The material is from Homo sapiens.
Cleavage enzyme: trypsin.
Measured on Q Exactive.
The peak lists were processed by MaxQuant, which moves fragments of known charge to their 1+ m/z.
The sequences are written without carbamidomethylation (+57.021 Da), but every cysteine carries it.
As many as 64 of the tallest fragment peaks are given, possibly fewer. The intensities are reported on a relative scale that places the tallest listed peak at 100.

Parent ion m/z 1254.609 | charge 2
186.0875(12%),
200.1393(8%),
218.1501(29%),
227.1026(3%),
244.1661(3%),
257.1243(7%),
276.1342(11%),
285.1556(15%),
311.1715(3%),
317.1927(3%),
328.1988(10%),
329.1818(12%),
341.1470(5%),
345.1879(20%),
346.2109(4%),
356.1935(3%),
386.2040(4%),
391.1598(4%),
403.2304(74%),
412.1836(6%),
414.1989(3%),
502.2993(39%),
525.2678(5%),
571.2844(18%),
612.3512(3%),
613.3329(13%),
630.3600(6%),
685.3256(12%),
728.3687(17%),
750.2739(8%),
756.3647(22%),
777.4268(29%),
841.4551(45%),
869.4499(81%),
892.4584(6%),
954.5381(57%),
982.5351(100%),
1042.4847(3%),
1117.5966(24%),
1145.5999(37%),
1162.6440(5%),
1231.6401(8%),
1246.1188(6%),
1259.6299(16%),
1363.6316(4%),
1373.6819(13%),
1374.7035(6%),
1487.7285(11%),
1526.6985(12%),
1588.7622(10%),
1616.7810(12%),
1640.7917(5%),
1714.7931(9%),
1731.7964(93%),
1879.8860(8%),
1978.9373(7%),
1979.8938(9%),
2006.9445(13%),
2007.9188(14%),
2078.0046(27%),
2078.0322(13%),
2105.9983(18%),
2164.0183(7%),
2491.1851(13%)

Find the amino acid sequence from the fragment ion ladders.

The neutral mass of the precursor (m/z 1254.609, 2+) is 2507.203 Da.

The y ladder begins at 19.018 (water plus a proton) and is read from the C-terminus:
y2 218.1501: +199.1323 = maybe A + K; order not shown
y3 346.2109: +128.0608 = Q
y4 403.2304: +57.0195 = G
y5 502.2993: +99.0689 = V
y6 630.3600: +128.0607 = Q
y7 777.4268: +147.0668 = F
y8 892.4584: +115.0316 = D
y 1363.6316: +471.1732 = a stretch that the mass alone does not identify
y 1526.6985: +163.0669 = Y
Interval from the last y ion to the full peptide (MH+): 981.51 = a stretch that the mass alone does not identify

b series (read from the N-terminus; start 1.007, a proton):
b 345.1879: +344.1806 = a stretch that the mass alone does not identify
b 571.2844: +226.0965 = maybe E + P; order not shown
b 685.3256: +114.0412 = N
b 756.3647: +71.0391 = A
b 869.4499: +113.0852 = L/I
b 982.5351: +113.0852 = L/I
b 1145.5999: +163.0648 = Y
b 1259.6299: +114.0300 = N
b 1373.6819: +114.0520 = N
b 1487.7285: +114.0466 = N
b 1616.7810: +129.0525 = E
b 1731.7964: +115.0154 = D
b 2105.9983: +374.2019 = a stretch that the mass alone does not identify

The steps fix <gap 344.1806><gap 226.0965>NALLYNNNEDFQVGQ<gap 199.1323>, where a mass stands for residues that they leave open. L is written for L/I.

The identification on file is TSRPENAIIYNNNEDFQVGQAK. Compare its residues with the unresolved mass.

344.1806 Da is TSR, whose residues add up to 344.181.
226.0965 Da is PE, whose residues add up to 226.095.
199.1323 Da is AK, whose residues add up to 199.132.
Total: 2507.204 Da calculated, 2507.203 Da from the precursor.

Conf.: very strong
Annotated peaks:
  186.09 int(NA)
  200.14 y2-H2O
  218.15 y2
  227.10 int(PE)
  257.12 int(GQA)
  276.13 int(FQ)
  285.16 int(QVG)
  317.19 a3
  328.20 y3-H2O
  329.18 y3-NH3
  341.15 int(PEN)
  345.19 b3
  346.21 y3
  356.19 int(VGQA)
  386.20 y4-NH3
  391.16 int(DFQ)
  403.23 y4
  412.18 int(PENA)
  502.30 y5
  525.27 int(PENAI)
  571.28 b5
  613.33 y6-NH3
  630.36 y6
  685.33 b6
  728.37 a7
  756.36 b7
  777.43 y7
  841.46 a8
  869.45 b8
  892.46 y8
  954.54 a9
  982.54 b9
  1117.60 a10
  1145.60 b10
  1231.64 a11
  1259.63 b11
  1363.63 y12
  1373.68 b12
  1487.73 b13
  1526.70 y13
  1616.78 b14
  1714.79 b15-NH3
  1731.80 b15
  1978.94 a17
  2006.94 b17
  2078.00 a18
  2106.00 b18
  2164.02 y19